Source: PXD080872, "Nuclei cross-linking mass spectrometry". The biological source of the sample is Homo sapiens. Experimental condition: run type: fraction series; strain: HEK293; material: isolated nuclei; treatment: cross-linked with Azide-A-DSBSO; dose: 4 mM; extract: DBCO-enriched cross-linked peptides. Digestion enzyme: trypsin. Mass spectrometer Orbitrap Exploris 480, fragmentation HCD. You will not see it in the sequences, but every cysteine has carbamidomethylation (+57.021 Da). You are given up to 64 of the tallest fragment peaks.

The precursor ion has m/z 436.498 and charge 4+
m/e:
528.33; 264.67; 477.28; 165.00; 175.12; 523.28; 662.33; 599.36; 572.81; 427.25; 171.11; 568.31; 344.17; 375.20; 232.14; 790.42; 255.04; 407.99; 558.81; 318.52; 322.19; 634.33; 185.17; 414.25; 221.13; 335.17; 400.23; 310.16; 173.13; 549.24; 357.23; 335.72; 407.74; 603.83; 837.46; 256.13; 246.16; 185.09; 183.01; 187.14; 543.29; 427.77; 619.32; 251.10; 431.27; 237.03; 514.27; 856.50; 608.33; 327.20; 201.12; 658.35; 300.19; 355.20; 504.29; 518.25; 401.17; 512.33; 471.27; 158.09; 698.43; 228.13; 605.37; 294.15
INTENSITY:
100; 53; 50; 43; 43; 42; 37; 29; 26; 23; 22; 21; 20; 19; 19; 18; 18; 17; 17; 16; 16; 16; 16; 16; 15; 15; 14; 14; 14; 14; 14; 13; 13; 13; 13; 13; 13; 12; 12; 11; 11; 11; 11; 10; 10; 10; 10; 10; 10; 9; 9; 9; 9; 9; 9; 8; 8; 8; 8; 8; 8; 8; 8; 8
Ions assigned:
431.27	y(3) +QRK
528.33	y(4) +P
264.67	y(4)^2
599.36	y(5) +A
300.19	y(5)^2
698.43	y(6) +V
856.50	y(8) +SA
477.28	y(9)^2 +P
318.52	y(9)^3
407.74	y(14)^4
549.24	b(4)
662.33	b(5) +L
790.42	b(6) +K
523.28	b(9)^2 +PSA
572.81	b(10)^2 +V
608.33	b(11)^2 +A
414.25	y(3)-NH3
514.27	b(9)-H2O^2
251.10	a(2)
634.33	a(5)
171.11	int(AV)
185.09	int(PS)
228.13	int(NL)
256.13	int(PSA)
355.20	int(PSAV)
512.33	int(RNLK)
407.99	y(14)^4 M+1
Putative IDs:
* DYRNLKPSAVAPQRK	0.99
Modified residues: none
Calculated mass: 1741.9588 Da
Protein: Exportin-6 (XPO6, Q96QU8)
Protein positions: 761-775
Organism: Homo sapiens
Order taken from the database: Y2-N4, S8-A9, Q13-K15